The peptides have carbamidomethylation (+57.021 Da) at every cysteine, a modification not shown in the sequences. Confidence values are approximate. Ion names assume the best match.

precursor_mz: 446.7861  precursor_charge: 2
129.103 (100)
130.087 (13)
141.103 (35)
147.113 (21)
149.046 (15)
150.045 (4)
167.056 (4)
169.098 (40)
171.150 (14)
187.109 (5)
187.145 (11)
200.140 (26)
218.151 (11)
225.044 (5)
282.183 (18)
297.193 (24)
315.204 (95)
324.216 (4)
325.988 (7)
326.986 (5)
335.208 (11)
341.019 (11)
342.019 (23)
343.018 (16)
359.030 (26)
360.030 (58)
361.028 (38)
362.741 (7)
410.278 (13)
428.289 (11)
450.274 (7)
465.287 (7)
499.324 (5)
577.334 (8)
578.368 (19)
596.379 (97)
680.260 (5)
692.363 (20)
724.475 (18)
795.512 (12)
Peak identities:
m/z 129.103: y1-H2O
m/z 130.087: y1-NH3
m/z 141.103: a2
m/z 147.113: y1
m/z 169.098: b2
m/z 200.140: y2-H2O
m/z 218.151: y2
m/z 282.183: PAL internal
m/z 297.193: b3
m/z 315.204: y3
m/z 362.741: y7++
m/z 410.278: y4-H2O
m/z 428.289: y4
m/z 450.274: PALPA internal
m/z 465.287: b5
m/z 499.324: y5
m/z 578.368: b6
m/z 596.379: y6
m/z 724.475: y7
m/z 795.512: y8
Likeliest peptide: PAKPALPAK, 99%
Modifications: none
Chemical formula: C42H73N11O10
Cleavages seen: 8 of 8
Observed mass: 891.558 Da
Residues the ladder does not order: none

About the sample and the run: Species sampled: Homo sapiens. Fragmented by HCD.